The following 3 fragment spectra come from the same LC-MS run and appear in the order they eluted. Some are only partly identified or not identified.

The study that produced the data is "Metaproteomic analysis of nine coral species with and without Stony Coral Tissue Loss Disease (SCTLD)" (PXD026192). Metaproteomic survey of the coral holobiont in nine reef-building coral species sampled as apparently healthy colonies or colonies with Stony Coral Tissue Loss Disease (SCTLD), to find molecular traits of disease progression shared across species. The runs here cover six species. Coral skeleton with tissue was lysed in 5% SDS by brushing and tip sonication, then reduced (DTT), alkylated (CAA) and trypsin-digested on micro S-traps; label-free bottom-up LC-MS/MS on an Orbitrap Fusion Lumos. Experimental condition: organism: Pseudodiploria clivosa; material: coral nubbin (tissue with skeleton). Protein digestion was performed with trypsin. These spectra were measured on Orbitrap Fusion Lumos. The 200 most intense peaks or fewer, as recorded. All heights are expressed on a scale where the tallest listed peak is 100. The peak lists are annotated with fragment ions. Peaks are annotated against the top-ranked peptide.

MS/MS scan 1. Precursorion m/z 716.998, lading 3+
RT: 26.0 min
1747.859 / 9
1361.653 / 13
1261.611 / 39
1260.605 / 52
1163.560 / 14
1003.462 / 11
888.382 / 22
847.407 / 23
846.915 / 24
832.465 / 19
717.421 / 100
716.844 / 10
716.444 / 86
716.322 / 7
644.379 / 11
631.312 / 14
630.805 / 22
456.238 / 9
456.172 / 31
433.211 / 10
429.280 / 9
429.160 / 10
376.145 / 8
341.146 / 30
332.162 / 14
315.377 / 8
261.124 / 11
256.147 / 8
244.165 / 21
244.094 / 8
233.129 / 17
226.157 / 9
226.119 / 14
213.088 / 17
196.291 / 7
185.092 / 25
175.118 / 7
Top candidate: not identified

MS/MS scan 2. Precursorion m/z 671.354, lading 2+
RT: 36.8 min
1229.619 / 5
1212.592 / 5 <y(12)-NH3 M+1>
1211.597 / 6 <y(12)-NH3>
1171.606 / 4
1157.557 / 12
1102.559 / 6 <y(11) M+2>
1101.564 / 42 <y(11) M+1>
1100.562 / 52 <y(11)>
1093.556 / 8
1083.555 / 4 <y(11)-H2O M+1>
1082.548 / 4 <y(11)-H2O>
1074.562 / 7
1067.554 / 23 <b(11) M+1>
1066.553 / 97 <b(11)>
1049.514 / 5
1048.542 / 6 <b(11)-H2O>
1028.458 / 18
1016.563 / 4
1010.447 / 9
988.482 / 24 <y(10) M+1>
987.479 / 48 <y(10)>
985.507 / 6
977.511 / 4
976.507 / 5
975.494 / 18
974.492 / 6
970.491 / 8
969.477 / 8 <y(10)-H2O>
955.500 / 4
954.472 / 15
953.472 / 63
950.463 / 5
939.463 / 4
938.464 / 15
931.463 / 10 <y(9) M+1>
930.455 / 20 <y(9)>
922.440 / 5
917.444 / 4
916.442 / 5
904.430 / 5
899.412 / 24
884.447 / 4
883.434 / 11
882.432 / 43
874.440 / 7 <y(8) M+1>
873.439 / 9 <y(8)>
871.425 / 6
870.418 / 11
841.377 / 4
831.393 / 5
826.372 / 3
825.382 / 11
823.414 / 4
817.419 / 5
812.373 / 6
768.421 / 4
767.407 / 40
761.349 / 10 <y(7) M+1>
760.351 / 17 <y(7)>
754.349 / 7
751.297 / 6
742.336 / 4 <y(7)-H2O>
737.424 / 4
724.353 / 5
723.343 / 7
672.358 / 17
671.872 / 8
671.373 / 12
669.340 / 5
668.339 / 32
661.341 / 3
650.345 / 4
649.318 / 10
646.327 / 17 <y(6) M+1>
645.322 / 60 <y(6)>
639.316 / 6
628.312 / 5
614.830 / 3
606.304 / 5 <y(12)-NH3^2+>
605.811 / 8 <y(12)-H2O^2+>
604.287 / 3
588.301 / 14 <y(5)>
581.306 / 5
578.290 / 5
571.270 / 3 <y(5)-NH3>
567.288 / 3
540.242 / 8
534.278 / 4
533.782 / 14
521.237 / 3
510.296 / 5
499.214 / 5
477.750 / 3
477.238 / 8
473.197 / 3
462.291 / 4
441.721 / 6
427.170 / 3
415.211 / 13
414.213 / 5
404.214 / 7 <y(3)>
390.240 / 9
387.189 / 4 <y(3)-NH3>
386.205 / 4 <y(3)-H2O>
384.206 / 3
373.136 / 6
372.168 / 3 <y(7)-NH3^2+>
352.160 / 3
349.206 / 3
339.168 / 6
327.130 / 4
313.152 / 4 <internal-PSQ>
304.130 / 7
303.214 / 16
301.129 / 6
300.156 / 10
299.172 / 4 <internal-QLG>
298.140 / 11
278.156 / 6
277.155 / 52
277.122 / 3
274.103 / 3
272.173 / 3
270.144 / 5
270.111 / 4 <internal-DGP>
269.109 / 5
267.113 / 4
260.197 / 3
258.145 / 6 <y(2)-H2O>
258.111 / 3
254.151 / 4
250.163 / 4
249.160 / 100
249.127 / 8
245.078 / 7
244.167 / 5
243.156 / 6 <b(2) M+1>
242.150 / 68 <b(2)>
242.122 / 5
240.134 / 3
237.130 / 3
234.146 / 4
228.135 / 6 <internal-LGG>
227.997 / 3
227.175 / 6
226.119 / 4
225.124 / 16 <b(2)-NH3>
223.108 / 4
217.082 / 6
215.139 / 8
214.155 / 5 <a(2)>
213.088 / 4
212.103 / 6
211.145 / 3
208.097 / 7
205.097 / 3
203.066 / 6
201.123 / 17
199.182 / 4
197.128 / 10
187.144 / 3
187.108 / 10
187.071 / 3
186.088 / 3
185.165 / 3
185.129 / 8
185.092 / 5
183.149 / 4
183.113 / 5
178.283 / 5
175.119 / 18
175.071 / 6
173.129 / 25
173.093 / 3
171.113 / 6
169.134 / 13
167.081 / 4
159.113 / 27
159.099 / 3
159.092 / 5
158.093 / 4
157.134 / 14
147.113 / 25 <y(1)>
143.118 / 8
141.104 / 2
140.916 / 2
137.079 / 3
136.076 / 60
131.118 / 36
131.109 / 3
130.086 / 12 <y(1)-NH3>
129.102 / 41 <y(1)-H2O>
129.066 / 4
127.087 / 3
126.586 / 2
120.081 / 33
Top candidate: LQLGGLDGPSQEK
Posterior probability: 99%
Alternatives: none in contention
Order taken from the database: L1-Q2, P9-S10

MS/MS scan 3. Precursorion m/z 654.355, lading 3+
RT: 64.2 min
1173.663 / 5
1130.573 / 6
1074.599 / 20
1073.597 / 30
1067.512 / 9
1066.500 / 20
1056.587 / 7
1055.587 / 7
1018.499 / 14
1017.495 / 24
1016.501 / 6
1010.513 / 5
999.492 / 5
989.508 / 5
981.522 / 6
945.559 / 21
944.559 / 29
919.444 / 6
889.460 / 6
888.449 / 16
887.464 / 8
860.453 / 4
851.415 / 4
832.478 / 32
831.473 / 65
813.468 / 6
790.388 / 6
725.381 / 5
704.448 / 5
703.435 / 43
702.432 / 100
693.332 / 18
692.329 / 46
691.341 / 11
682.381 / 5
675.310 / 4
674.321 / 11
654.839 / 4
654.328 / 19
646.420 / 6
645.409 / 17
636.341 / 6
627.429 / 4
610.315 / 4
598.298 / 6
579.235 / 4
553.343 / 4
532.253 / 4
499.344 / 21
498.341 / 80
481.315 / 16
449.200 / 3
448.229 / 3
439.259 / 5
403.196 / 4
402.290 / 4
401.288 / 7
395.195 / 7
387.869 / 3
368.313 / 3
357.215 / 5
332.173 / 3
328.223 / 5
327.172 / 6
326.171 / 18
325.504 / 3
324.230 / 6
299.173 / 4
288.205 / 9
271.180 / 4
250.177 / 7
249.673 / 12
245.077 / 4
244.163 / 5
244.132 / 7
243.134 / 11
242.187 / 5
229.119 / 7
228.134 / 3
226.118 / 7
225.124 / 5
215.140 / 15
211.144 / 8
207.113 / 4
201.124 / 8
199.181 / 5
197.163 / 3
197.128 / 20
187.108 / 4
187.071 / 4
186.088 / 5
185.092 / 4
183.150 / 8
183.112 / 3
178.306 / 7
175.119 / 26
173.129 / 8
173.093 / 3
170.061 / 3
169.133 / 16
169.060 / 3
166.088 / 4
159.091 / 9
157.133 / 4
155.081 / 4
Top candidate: none found